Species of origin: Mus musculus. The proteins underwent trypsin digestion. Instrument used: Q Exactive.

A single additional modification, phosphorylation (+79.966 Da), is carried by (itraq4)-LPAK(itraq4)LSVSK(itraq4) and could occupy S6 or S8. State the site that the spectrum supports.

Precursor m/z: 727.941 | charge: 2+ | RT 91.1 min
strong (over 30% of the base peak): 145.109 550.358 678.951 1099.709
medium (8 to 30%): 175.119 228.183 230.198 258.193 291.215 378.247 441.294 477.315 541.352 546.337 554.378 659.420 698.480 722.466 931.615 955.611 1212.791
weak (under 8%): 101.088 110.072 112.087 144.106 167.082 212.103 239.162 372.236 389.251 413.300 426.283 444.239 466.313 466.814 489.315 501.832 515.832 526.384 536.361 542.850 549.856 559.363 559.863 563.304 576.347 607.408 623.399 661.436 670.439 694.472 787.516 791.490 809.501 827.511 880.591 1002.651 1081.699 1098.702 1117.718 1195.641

S6 accounts for y2+ at 378.247 and y3+ at 477.315, which S8 cannot do. The site is S6: (itraq4)-LPAK(itraq4)LS(ph)VSK(itraq4).

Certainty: 0.99
Annotation: 145.11 intact tag, 550.36 y8-H3PO4++, 1099.71 y8-H3PO4+, 678.95 p-H3PO4++, 230.20 a1+, 659.42 y5-H3PO4+, 258.19 b1+, 291.22 y1+, 546.34 y4-H3PO4+, 441.29 internal-PAK(itraq4), 378.25 y2+, 554.38 internal-PAK(itraq4)L, 477.32 y3+, 931.62 y6-H3PO4+, 698.48 b4+, 1002.65 y7-H3PO4+, 501.83 y7-H3PO4++, 426.28 b3+, 880.59 b6-H3PO4+, 466.31 y6-H3PO4++